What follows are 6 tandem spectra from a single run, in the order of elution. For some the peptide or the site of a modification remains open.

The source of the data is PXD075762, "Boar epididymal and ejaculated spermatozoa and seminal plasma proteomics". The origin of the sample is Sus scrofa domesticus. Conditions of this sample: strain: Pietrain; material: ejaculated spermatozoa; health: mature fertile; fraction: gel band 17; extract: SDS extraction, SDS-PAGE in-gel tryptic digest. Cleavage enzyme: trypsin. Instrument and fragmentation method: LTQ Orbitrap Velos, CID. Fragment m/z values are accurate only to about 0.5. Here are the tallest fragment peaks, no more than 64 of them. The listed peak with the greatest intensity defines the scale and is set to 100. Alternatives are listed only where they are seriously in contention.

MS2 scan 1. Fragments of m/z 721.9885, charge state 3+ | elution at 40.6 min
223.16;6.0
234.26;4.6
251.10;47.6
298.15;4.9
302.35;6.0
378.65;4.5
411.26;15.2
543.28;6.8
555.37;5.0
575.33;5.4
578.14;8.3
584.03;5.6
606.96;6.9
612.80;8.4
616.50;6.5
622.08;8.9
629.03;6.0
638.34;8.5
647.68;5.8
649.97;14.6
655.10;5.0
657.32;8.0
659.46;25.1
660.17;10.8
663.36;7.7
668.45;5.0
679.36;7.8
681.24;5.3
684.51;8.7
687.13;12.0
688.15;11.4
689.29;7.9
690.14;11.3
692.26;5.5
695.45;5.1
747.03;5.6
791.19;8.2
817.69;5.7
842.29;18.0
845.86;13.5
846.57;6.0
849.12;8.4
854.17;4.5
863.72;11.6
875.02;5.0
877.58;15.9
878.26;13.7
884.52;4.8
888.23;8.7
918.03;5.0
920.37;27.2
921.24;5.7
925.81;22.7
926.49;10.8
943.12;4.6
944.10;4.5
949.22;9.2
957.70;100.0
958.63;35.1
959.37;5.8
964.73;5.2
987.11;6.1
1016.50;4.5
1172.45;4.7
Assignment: LHC[Carbamidomethyl]AGRPLSYW[Dioxidation]M[Oxidation]TGC[Carbamidomethyl]HLG (0.80)
Observed mass: 2162.944 Da
What each peak is: 543.28 y5+; 791.19 y7+; 1172.45 y9+; 842.29 y14++; 877.58 y15++; 957.70 y16++; 684.51 y17+++; 251.10 b2+; 411.26 b3+; 695.45 b6+; 920.37 b15++; 659.46 b16+++; 223.16 a2+; 578.14 b10++ or y9-H2O++; 687.13 y11++ or b11++

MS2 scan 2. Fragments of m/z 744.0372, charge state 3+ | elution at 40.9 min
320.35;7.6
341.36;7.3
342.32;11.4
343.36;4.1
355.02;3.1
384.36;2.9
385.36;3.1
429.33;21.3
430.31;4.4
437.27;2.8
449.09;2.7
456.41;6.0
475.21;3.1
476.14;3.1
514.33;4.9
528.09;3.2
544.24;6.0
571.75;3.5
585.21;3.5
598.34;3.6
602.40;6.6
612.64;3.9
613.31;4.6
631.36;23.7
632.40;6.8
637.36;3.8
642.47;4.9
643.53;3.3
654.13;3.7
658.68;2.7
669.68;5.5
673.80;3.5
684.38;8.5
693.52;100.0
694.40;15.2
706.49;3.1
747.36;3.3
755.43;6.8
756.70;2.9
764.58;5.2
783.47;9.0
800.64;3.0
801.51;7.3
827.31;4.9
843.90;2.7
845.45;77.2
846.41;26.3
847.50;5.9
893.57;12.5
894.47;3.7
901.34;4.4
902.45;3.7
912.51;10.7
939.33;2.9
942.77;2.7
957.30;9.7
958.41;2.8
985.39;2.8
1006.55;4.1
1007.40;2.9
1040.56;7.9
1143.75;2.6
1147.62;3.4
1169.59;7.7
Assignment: SC[Carbamidomethyl]GGVLRDPPGKIFN[Deamidated]SDGPQK (0.90)
Elemental formula: C95H152N28O32S; Mass error: +2.2 ppm; Observed mass: 2229.090 Da
What each peak is: 429.33 y4+; 544.24 y5+; 631.36 y6+; 893.57 y8+; 1006.55 y9+; 693.52 y13++; 845.45 b8+; 800.64 b15++; 684.38 y13-H2O++; 430.31 y4+ isotope; 632.40 y6+ isotope; 846.41 b8+ isotope; 894.47 y8+ isotope; 1007.40 y9+ isotope

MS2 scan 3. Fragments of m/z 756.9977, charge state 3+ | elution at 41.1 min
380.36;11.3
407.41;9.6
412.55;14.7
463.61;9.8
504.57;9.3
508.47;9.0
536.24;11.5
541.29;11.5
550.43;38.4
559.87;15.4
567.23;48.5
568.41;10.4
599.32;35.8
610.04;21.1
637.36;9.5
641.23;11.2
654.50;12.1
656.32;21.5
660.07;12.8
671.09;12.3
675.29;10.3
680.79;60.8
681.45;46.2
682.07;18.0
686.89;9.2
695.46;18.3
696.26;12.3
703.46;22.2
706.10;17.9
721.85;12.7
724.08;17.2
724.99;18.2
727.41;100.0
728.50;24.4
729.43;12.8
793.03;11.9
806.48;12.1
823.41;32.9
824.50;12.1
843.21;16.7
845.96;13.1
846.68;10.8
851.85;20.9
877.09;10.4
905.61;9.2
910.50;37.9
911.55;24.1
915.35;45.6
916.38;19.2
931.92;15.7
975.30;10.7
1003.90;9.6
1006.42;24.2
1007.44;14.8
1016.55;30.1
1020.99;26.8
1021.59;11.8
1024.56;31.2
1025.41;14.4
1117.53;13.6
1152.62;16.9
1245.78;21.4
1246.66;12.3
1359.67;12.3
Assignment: C[Pyro-carbamidomethyl]LRGEGVC[Carbamidomethyl]TTQNSQQC[Carbamidomethyl]M[Oxidation]LK (0.60)
Observed mass: 2267.971 Da
What each peak is: 407.41 y3+; 567.23 y4+; 695.46 y5+; 823.41 y6+; 910.50 y7+; 1024.56 y8+; 1152.62 y9+; 599.32 b5+; 656.32 b6+; 915.35 b8+; 1016.55 b9+; 1117.53 b10+; 1359.67 b12+; 724.08 b13++; 851.85 b15++; 931.92 b16++; 550.43 b10-H2O++; 727.41 a7+; 568.41 y4+ isotope; 824.50 y6+ isotope; 911.55 y7+ isotope; 916.38 b8+ isotope; 1025.41 y8+ isotope

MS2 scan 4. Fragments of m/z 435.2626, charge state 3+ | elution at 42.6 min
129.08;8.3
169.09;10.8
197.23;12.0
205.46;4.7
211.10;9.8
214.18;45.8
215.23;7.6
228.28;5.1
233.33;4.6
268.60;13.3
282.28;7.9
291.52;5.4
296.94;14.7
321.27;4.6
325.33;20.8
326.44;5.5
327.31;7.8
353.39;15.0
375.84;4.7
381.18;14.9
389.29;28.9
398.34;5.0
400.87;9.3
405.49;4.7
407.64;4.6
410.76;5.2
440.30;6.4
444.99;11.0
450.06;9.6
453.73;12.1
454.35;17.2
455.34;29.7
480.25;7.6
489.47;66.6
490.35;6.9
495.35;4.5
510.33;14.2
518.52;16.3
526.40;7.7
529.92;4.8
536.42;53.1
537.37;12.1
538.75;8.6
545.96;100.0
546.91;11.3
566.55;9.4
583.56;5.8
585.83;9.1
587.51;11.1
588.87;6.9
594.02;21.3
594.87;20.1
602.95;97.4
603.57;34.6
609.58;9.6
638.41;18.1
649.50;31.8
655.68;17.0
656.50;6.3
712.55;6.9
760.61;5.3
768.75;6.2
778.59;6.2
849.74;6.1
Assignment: not identified
Observed mass: 1302.766 Da

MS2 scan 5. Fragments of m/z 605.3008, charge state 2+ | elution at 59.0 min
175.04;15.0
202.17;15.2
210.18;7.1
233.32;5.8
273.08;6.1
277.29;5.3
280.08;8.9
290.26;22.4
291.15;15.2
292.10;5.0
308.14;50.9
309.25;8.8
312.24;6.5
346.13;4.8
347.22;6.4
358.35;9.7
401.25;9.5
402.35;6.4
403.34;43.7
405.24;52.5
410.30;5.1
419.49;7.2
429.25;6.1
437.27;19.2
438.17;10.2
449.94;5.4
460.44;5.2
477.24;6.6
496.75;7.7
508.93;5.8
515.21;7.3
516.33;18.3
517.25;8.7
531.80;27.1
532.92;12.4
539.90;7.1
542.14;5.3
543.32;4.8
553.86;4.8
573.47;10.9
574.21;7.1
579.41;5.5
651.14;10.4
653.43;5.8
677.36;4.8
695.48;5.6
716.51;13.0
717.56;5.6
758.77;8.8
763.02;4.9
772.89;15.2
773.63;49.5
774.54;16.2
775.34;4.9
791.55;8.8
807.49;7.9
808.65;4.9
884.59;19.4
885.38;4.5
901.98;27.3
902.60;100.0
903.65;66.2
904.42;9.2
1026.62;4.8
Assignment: FC[Carbamidomethyl]EGLSILN[Deamidated]R (0.98)
Elemental formula: C52H84N14O17S; Mass error: +0.9 ppm; Observed mass: 1208.587 Da
What each peak is: 290.26 y2+; 403.34 y3+; 516.33 y4+; 716.51 y6+; 773.63 y7+; 902.60 y8+; 531.80 y9++; 308.14 b2+; 437.27 b3+; 807.49 b7+; 884.59 y8-H2O+; 477.24 b4-NH3+; 280.08 a2+; 579.41 a5+; 717.56 y6+ isotope; 774.54 y7+ isotope; 808.65 b7+ isotope; 903.65 y8+ isotope

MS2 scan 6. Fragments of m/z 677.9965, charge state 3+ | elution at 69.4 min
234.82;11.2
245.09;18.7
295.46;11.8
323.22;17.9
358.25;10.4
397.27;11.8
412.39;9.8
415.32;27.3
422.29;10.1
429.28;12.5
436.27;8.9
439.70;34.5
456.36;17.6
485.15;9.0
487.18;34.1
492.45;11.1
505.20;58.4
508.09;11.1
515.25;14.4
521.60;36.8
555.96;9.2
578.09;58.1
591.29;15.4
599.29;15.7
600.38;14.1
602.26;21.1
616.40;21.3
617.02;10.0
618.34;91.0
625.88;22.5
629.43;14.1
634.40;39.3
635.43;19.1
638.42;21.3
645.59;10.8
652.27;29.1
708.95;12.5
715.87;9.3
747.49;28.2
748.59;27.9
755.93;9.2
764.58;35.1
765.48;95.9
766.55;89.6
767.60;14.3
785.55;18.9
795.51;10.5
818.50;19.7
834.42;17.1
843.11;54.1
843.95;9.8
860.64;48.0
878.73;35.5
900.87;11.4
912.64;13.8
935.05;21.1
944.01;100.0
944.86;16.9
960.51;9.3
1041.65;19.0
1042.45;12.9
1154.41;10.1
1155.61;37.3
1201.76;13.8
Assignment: DSGHPASPYEIIFLRDSQ (0.90)
Elemental formula: C90H134N24O30; Mass error: -1.0 ppm; Observed mass: 2030.968 Da
What each peak is: 505.20 y4+; 618.34 y5+; 765.48 y6+; 878.73 y7+; 439.70 y7++; 818.50 y14++; 397.27 b4+; 652.27 b7+; 521.60 b10++; 1154.41 b11+; 578.09 b11++; 634.40 b12++; 764.58 b14++; 747.49 y6-H2O+